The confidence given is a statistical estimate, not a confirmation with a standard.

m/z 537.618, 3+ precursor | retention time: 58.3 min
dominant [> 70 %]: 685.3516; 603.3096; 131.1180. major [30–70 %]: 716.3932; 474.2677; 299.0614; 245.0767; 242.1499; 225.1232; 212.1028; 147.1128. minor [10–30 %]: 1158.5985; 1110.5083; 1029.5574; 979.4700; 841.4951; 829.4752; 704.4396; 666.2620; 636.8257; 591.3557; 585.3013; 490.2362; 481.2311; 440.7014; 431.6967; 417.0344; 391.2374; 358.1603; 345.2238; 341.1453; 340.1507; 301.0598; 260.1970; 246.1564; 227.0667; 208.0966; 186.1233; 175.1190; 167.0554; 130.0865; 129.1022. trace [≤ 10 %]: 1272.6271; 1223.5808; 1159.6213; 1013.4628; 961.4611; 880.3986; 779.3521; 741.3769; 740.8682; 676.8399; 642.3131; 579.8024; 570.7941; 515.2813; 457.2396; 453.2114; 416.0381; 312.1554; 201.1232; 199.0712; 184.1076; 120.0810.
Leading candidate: LQPNEGMHLTVMIK
ID confidence: 0.99
Close rivals: none found
PTMs: none; Formula: C70H119N19O20S2; Calculated mass: 1609.8320 Da; Explained intensity: 38%; Cleavages seen: 10 of 13; Protein match: Glucose-6-phosphate 1-dehydrogenase (zwf, A1B3F0); Position in protein: 383-396; Protein's organism: Paracoccus denitrificans; Precursor neutral mass: 1609.832 Da
Peak identities: 685.3516 y12++, 242.1499 b2+, 147.1128 y1+, 225.1232 b2-NH3+, 129.1022 y1-H2O+, 636.8257 y11++, 130.0865 y1-NH3+, 260.1970 y2+, 841.4951 y7+, 1158.5985 y10+, 704.4396 y6+, 391.2374 y3+, 591.3557 y5+, 1029.5574 y9+, 341.1453 internal-PNE, 666.2620 internal-PNEGMH, 676.8399 y12-NH3++, 457.2396 y12+++, 515.2813 y9++, 579.8024 y10++, 570.7941 y10-H2O++, 740.8682 y13-NH3++
Probably mixed in: EDLLEEVAR/2 at m/z 537.28, with 175.1190 y1+, 245.0767 b2+, 246.1564 y2+, 345.2238 y3+, 358.1603 b3+, 474.2677 y4+, 603.3096 y5+, 716.3932 y6+, 829.4752 y7+

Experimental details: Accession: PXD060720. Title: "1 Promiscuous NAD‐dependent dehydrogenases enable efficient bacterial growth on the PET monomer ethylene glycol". Sample from Paracoccus denitrificans SD1. The study asks which enzymes let Paracoccus denitrificans grow on the PET monomer ethylene glycol. Label-free whole-cell proteomics compared cells grown on ethylene glycol with cells grown on glyoxylate, and also profiled laboratory-evolved strains grown on ethylene glycol. Experimental condition: material: cells. Cleavage enzyme: trypsin. Fragmentation was carried out by HCD, with Orbitrap Exploris 480 as the instrument.